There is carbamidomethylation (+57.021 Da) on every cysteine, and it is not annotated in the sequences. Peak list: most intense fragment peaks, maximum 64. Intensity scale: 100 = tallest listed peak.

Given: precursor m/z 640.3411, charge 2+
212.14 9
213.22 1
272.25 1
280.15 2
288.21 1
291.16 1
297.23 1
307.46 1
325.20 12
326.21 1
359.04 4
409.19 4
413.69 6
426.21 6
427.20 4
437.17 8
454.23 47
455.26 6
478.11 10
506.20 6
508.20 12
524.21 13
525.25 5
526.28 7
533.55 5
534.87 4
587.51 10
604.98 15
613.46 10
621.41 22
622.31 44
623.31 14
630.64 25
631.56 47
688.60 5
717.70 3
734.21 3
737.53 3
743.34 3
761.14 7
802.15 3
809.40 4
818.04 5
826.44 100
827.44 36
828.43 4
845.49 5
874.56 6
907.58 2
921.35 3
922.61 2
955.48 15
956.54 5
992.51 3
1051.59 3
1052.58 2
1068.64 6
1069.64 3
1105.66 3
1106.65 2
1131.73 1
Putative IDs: {"(+26)-ANLEPQNQALR": "70%"}
Precursor neutral mass: 1278.668 Da
Fragment matches:
288.21  y2
826.44  y7
413.69  y7^2
955.48  y8
478.11  y8^2
1068.64  y9
534.87  y9^2
212.14  b2
325.20  b3
454.23  b4
921.35  b8
992.51  b9
1105.66  b10
809.40  y7-NH3
1051.59  y9-NH3
437.17  b4-NH3
297.23  a3
426.21  a4
631.56  p-H2O^2
455.26  b4+i
827.44  y7+i
956.54  y8+i
1052.58  y9-NH3+i
1069.64  y9+i
1106.65  b10+i

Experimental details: Biological source: Arabidopsis thaliana. Protease used: trypsin. Mass spectrometer used: LTQ Orbitrap Velos. Fragment masses are of low resolution, good to about 0.5 m/z.